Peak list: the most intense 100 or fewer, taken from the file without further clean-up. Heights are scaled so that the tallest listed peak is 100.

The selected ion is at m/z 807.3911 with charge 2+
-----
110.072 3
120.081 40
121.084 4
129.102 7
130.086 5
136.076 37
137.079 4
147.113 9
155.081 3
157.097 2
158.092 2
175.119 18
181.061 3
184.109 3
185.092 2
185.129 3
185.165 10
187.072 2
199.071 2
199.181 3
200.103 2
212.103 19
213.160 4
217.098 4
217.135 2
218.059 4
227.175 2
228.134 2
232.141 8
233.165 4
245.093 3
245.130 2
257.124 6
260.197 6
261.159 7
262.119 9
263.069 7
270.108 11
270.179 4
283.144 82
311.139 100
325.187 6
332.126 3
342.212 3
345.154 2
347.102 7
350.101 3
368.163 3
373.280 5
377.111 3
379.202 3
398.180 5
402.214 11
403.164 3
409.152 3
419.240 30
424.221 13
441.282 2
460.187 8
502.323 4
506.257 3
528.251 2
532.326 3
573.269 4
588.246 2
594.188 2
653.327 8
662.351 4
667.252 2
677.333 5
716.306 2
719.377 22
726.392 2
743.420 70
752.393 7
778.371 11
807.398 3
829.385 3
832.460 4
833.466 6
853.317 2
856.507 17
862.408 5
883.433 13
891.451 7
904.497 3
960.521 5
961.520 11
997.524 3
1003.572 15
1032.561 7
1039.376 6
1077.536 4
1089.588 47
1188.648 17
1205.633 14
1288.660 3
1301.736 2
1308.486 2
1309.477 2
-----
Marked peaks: y1 at 175.119, y3 at 419.240, y4 at 532.326, y6 at 743.420, y7 at 856.507, y8 at 1003.572, y10 at 1205.633, b2 at 262.119, b3 at 409.152, y1-NH3 at 158.092, y3-NH3 at 402.214, y6-NH3 at 726.392, b2-NH3 at 245.093, b3-CH4SO at 345.154, b5-NH3 at 594.188, precursor++ at 807.398, internal LPN at 325.187, internal M[+15.9949]DS at 350.101, internal NM[+15.9949]D at 377.111, imm(F) at 120.081, imm(F) isotope at 121.084
Candidate peptides: {"FNM[+15.9949]DSFLPNIPFR": "very high"}
Precursor error: -2.0 ppm; Explained intensity: 28%; Cleavages seen: 8 of 12; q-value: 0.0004; Source protein: SFRICE_024866 (SFRICE_024866, A0A2H1VTF8); Position in protein: 229-241; Protein's organism: Spodoptera frugiperda; Measured neutral mass: 1612.768 Da; Residues whose order the peaks leave open: F1-N2, D4-S5, P8-N9, P11-F12

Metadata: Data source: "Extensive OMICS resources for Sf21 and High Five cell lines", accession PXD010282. The study's record names Spodoptera frugiperda and Trichoplusia ni. Sample details: strain: Sf21; material: cells; extract: tryptic peptides, high pH reversed-phase prefractionated; method: MaxQuant Andromeda peak list, HCD FTMS. Proteins were cut into peptides with trypsin. The peak lists were processed by MaxQuant, which moves fragments of known charge to their 1+ m/z.